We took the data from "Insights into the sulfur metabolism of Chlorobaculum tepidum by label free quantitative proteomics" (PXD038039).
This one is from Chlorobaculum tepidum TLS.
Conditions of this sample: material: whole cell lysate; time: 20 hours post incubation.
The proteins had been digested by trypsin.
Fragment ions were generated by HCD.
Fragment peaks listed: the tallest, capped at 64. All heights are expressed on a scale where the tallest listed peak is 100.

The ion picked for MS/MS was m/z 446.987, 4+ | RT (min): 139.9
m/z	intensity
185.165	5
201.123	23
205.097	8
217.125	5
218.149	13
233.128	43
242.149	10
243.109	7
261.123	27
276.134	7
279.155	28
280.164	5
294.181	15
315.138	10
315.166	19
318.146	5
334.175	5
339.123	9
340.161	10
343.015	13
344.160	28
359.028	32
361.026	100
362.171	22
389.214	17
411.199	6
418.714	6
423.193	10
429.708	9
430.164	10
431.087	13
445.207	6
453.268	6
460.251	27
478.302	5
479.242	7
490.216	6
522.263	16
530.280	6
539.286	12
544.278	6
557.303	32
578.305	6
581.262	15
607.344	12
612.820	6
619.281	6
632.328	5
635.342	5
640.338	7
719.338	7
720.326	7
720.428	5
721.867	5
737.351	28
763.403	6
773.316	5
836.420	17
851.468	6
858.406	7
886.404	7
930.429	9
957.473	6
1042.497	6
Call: TEVVQATVETPEPEKK (prob. 45%)
Explained peaks: 242.149 = y4-H2O++, 479.242 = y8++, 539.286 = b5-H2O, 557.303 = b5, 957.473 = b9
Apparently also in the isolation window: NTHHMIEALFK (3+, m/z 447.56): 294.181 = y2, 478.302 = y4, 490.216 = b4, 607.344 = y5, 720.428 = y6, 851.468 = y7